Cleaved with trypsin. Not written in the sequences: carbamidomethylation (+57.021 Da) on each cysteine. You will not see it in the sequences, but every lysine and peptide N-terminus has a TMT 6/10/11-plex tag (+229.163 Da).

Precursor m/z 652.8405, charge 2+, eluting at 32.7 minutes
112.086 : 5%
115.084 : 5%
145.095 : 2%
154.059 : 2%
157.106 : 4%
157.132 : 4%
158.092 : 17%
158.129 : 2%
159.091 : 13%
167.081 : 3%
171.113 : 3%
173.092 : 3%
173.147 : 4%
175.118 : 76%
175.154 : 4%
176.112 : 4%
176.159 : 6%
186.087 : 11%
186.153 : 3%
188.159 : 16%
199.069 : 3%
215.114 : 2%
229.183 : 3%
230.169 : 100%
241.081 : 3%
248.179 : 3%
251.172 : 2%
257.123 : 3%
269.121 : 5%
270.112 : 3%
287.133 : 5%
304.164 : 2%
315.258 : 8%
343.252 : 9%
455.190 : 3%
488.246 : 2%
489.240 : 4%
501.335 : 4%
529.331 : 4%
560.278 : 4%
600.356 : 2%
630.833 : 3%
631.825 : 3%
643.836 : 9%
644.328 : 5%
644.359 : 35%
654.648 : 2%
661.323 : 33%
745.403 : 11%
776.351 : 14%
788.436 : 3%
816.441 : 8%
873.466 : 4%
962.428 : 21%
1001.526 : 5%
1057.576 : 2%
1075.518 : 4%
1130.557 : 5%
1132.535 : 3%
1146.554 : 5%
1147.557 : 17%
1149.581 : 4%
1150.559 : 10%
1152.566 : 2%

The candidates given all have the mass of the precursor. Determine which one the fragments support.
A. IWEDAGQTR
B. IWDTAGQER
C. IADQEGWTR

B, i.e. IWDTAGQER. Matched b and y ion counts: 6 for A, 15 for B and 4 for C.

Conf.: firm, 99%
Fragment matches: 112.086 is Imm-R-NH3, 157.106 is y1-H2O, 158.092 is y1-NH3, 159.091 is Imm-W, 173.092 is TA internal, 175.118 is y1, 186.087 is GQ internal, 230.169 is tag ion, 257.123 is AGQ internal, 287.133 is y2-NH3, 304.164 is y2, 315.258 is a1, 343.252 is b1, 489.240 is y4, 501.335 is a2, 529.331 is b2, 560.278 is y5, 643.836 is precursor-H2O²⁺, 644.328 is precursor-NH3²⁺, 644.359 is b3, 661.323 is y6, 745.403 is b4, 776.351 is y7, 816.441 is b5, 873.466 is b6, 962.428 is y8, 1001.526 is b7, 1130.557 is b8